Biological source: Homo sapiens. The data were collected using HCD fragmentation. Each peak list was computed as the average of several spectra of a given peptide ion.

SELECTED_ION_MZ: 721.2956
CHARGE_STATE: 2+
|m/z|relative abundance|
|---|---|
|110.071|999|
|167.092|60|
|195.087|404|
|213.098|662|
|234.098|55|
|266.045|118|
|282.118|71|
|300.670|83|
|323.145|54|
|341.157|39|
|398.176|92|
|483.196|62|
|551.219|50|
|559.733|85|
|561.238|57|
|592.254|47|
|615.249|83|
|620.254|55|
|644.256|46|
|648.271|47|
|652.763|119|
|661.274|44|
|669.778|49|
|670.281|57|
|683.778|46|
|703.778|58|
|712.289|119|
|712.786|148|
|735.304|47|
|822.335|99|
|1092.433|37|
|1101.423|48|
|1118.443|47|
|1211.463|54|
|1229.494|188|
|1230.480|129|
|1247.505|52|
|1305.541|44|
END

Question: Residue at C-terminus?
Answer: It is glycine (G).

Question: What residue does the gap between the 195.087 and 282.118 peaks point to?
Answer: The peaks are 87.031 apart, matching serine (S) with residue mass 87.032.

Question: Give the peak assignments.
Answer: 213.098: y2 +HG, 341.157: y3 +Q, 398.176: y4 +G, 561.238: y5 +Y, 648.271: y6 +S, 735.304: y7 +S, 822.335: y8 +S, 1247.505: y13, 652.763: y14^2 +G, 195.087: b2 +HG, 282.118: b3 +S, 483.196: b6 +GSG, 620.254: b7 +H, 1101.423: b12, 551.219: b12^2, 1229.494: b13 +Q, 615.249: b13^2, 683.778: b14^2 +H, 323.145: y3-18, 1230.480: y13-17, 644.256: y14-17^2, 1211.463: b13-18, 167.092: a2, 592.254: a7, 712.289: prec-18^2, 712.786: prec-17^2, 110.071: immonium H

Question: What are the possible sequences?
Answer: HGSGSGHSSSYGQHG
Probability: 99%
Next best: none

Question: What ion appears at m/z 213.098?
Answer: m/z 213.098 is assigned as y2, that is, the last 2 residues (HG), charge 1+.